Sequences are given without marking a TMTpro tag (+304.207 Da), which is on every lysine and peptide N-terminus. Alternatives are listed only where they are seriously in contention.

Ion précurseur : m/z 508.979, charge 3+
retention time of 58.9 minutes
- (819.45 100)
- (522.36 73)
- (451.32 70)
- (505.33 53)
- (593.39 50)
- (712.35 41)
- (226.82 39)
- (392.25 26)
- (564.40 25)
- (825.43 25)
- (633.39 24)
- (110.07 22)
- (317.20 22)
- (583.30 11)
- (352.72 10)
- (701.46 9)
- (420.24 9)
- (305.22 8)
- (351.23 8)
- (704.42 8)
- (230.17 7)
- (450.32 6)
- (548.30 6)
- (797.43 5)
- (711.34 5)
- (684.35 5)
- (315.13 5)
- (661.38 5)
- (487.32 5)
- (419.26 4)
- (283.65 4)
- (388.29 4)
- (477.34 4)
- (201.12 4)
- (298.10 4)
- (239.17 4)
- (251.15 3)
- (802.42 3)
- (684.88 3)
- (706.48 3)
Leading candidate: SIQADIAAK (99%)
Modifications: only the fixed ones | Share of listed intensity explained: 60% | Bond coverage: 8 of 8 | Observed mass: 1523.915 Da
Annotated peaks:
m/z 305.22: whole tag
m/z 315.13: int QAD
m/z 392.25: b1+
m/z 451.32: y1+
m/z 477.34: a2+
m/z 487.32: b2-H2O+
m/z 505.33: b2+
m/z 522.36: y2+
m/z 593.39: y3+
m/z 633.39: b3+
m/z 704.42: b4+
m/z 706.48: y4+
m/z 802.42: b5-NH3+
m/z 819.45: b5+

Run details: Digested with trypsin. The mass spectrometer used for acquisition was Orbitrap Fusion Lumos.